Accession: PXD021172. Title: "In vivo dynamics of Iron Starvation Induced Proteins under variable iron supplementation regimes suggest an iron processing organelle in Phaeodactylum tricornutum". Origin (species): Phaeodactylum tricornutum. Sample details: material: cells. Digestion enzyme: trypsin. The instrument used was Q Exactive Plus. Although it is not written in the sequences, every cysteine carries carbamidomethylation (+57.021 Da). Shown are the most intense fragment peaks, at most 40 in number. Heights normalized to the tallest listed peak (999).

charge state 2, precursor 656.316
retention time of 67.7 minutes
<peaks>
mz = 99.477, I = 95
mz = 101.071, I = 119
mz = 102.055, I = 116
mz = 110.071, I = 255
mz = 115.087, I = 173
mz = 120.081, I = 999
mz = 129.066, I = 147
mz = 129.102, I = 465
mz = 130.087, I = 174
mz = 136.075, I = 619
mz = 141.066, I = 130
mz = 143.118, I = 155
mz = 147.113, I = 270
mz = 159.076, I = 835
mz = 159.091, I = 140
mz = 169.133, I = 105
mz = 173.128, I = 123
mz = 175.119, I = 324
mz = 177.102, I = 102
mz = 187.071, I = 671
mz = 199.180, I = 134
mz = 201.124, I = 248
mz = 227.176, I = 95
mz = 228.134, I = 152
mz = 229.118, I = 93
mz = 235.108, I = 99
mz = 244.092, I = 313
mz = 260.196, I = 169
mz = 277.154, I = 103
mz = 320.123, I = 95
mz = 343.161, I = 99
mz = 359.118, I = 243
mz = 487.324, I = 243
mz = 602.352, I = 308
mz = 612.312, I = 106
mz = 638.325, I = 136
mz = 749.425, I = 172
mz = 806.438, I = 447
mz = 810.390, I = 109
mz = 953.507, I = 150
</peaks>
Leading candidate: DAGDFGFDGGLLK (confidence 99%)
Mods: none | Elemental formula: C59H86N14O20 | Monoisotopic mass: 1310.6143 Da | Matched intensity: 66% | Cleavages seen: 9 of 12 | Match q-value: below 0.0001 | Neutral mass: 1310.617 Da
Annotation: y1 at 147.113; y2 at 260.196; y5 at 487.324; y6 at 602.352; y7 at 749.425; y8 at 806.438; y9 at 953.507; b2 at 187.071; b3 at 244.092; b4 at 359.118; y1-H2O at 129.102; y1-NH3 at 130.087; a2 at 159.076; internal AG-CO at 101.071; internal AG at 129.066; internal LL-CO at 199.180; internal LL at 227.176; internal GGL at 228.134; internal GDF at 320.123; internal DGGL at 343.161; immonium F at 120.081